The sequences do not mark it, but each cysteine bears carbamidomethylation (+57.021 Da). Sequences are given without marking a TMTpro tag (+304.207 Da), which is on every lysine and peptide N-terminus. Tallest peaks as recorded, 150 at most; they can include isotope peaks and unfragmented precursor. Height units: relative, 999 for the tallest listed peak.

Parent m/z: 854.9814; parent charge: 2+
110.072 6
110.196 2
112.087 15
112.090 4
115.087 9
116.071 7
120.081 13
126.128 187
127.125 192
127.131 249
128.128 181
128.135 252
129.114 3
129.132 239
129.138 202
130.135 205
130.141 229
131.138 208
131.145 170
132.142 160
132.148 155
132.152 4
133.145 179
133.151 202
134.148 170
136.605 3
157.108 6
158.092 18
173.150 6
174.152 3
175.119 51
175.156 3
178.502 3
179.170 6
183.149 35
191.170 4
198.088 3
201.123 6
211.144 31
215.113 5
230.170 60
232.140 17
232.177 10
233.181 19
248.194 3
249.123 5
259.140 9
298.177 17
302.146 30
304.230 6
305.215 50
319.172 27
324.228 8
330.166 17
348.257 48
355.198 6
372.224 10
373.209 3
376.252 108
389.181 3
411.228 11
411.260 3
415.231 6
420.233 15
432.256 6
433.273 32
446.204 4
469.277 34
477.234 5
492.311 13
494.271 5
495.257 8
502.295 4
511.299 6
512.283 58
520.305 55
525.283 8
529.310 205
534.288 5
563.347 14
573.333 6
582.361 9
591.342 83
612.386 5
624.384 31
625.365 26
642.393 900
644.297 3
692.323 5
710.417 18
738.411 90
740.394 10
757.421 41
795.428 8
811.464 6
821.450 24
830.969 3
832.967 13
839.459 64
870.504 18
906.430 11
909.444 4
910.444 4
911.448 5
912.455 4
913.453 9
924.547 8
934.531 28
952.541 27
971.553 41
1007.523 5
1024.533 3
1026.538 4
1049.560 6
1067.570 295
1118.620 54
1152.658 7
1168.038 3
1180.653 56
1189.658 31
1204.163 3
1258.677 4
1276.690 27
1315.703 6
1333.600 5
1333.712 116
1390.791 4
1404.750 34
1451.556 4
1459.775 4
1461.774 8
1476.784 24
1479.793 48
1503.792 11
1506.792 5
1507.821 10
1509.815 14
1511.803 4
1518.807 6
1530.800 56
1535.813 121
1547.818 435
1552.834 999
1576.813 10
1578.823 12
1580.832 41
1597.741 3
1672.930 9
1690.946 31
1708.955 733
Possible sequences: {"AGSAFTIDIPISGR": "almost certain"}
Monoisotopic mass: 1707.9480 Da; Error: +0.1 ppm; Intensity explained: 75%; Backbone bonds with an ion: 13 of 13; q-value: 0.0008; Protein's organism: Python bivittatus
Matched peaks: R-NH3 immonium at 112.09 | F immonium at 120.08 | tag reporter at 126.13 | tag reporter at 127.13 | tag reporter at 127.13 | tag reporter at 128.13 | tag reporter at 128.14 | R immonium at 129.11 | tag reporter at 129.13 | tag reporter at 129.14 | tag reporter at 130.14 | tag reporter at 130.14 | tag reporter at 131.14 | tag reporter at 131.15 | tag reporter at 132.14 | tag reporter at 132.15 | tag reporter at 132.15 | tag reporter at 133.15 | tag reporter at 133.15 | tag reporter at 134.15 | y1-H2O at 157.11 | y1-NH3 at 158.09 | y1 at 175.12 | int. IP-CO at 183.15 | int. IS at 201.12 | int. IP at 211.14 | y2-NH3 at 215.11 | y2 at 232.14 | int. FT at 249.12 | int. PIS at 298.18 | y3-NH3 at 302.15 | cleaved tag at 305.22 | y3 at 319.17 | int. IPI at 324.23 | int. TID at 330.17 | a1 at 348.26 | int. PISG at 355.20 | b1 at 376.25 | int. IPIS at 411.26 | y4-NH3 at 415.23 | y4 at 432.26 | b2 at 433.27 | int. FTID at 477.23 | a3 at 492.31 | b3-H2O at 502.30 | y5-H2O at 511.30 | y5-NH3 at 512.28 | b3 at 520.31 | y5 at 529.31 | a4 at 563.35 | b4-H2O at 573.33 | b4 at 591.34 | y6-H2O at 624.38 | y6-NH3 at 625.37 | y6 at 642.39 | a5 at 710.42 | b5 at 738.41 | y7-NH3 at 740.39 | y7 at 757.42 | a6 at 811.46 | b6-H2O at 821.45 | b6 at 839.46 | y8 at 870.50 | a7 at 924.55 | b7-H2O at 934.53 | b7 at 952.54 | y9 at 971.55 | b8-H2O at 1049.56 | b8 at 1067.57 | y10 at 1118.62 | a9 at 1152.66 | b9 at 1180.65 | y11 at 1189.66 | y12-H2O at 1258.68 | y12 at 1276.69 | y13-H2O at 1315.70 | y13 at 1333.71 | b11 at 1390.79 | prec at 1708.96

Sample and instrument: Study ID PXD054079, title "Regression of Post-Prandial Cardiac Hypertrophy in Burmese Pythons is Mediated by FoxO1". Source organism: Python bivittatus. Sample conditions: material: heart ventricle tissue; mixed: pooled feeding timepoints (TMT multiplex). Digestion was done with trypsin. For these measurements the instrument was Q Exactive HF-X. These are deconvoluted peaks, so an ion of higher charge, the precursor included, can appear at its 1+ m/z.